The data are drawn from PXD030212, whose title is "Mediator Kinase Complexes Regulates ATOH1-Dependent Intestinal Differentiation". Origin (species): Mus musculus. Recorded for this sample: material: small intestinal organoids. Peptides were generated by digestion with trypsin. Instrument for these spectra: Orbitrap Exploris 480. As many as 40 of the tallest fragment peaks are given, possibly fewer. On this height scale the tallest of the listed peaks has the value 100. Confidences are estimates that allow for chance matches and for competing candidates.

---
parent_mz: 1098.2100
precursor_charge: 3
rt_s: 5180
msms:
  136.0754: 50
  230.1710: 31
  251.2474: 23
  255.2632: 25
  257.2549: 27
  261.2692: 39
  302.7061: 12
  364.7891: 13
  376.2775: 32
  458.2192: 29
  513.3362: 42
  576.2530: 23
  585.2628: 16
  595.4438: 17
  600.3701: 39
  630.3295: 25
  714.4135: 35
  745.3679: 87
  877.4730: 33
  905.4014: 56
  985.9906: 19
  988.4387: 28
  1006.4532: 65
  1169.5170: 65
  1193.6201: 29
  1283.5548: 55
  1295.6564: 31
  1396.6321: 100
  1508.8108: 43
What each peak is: [(376.2775, "y1"), (513.3362, "y2"), (600.3701, "y3"), (714.4135, "y4"), (877.4730, "y5"), (1193.6201, "y8"), (1508.8108, "y11"), (745.3679, "b5"), (905.4014, "b6"), (1006.4532, "b7"), (1169.5170, "b8"), (1283.5548, "b9"), (1396.6321, "b10"), (988.4387, "b7-H2O"), (136.0754, "Y immonium"), (230.1710, "whole tag")]
Peptide: (+229.16)-QNSADC(+57.02)TYNLSSTLTLTSTQYNSHK(+229.16)
P(correct): 99%
Alternatives: none found
Modifications: a TMT 6/10/11-plex tag on the N-terminus, carbamidomethylation on C6 and a TMT 6/10/11-plex tag on K25 | Monoisotopic mass: 3291.6083 Da | Precursor mass error: -0.0 ppm | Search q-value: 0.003 | Order not fixed by the main ion series: Q1-D5, S11-L14, T15-T17, S18-Q20